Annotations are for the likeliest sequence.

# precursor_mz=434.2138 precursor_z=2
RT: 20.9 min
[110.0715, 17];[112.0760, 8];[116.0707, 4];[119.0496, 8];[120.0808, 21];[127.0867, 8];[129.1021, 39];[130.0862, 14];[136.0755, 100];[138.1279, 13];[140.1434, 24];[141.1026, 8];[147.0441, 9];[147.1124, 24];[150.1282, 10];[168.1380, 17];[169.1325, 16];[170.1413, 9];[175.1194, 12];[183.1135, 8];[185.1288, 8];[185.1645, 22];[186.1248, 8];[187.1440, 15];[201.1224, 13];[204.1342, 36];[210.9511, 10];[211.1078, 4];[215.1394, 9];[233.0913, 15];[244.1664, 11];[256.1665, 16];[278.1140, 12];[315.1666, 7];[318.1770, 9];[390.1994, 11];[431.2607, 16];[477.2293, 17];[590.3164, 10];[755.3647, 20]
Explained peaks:
147.1124: y(1)
204.1342: y(2)
390.1994: y(4)
477.2293: y(5)
590.3164: y(6)
278.1140: b(2)
129.1021: y(1)-H2O
130.0862: y(1)-NH3
186.1248: y(2)-H2O
315.1666: y(3)-H2O
136.0755: immonium Y
Possible peptides:
1) YNLSGEGK [firm]
Modified residues: none; Chemical formula: C37H58N10O14; Calculated mass: 866.4134 Da; Matched intensity: 43%; Bond coverage: 5 of 7; Precursor neutral mass: 866.413 Da

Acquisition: Cleaved with trypsin. Fragment spectra were generated by HCD and measured on Q Exactive.